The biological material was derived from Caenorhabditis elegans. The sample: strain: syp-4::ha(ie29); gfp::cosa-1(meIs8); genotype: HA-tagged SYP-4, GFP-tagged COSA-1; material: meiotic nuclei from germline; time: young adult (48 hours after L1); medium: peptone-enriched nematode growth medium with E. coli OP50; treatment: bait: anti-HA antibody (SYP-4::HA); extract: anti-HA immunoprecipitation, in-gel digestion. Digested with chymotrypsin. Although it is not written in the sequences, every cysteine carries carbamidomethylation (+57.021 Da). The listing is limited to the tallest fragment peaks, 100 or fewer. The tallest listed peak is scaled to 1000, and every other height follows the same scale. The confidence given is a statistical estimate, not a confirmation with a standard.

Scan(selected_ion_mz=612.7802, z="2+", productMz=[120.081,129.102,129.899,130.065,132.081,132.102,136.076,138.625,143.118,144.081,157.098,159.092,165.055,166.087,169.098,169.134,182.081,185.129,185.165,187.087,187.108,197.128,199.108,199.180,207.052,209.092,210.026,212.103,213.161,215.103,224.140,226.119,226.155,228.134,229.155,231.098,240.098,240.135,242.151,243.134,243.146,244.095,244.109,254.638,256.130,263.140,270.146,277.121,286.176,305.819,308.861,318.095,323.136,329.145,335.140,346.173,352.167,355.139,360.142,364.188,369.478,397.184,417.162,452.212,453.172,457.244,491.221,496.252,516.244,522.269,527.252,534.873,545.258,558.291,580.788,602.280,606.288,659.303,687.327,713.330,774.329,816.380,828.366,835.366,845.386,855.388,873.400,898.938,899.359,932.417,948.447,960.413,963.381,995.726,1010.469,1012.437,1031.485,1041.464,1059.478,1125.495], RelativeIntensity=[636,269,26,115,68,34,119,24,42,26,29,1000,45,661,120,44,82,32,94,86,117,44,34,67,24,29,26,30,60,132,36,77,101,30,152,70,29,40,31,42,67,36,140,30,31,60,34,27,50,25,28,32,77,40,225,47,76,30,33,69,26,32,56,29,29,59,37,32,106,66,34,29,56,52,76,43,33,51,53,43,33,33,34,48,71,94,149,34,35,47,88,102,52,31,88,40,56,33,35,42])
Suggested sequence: VDNKTEEGWF - 0.99
Formula: C55H77N13O19; Precursor mass error: -0.0 ppm; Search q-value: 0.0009; Source protein: Nematode Specific Peptide family (nsph-4.2, G5ECF8); Location: 136-145; Residues the ladder does not order: none
Assigned peaks: 120.08: immonium F; 159.09: immonium W; 166.09: y1+; 187.11: a2+; 215.10: b2+; 231.10: TE internal; 243.15: NK internal; 244.11: GW internal; 329.15: b3+; 352.17: y2+; 360.14: TEE internal; 417.16: TEEG internal; 457.24: b4+; 558.29: b5+; 687.33: b6+; 816.38: b7+; 855.39: b8-H2O+; 873.40: b8+; 1010.47: y8+; 1031.49: a9+; 1041.46: b9-H2O+; 1059.48: b9+; 1125.50: y9+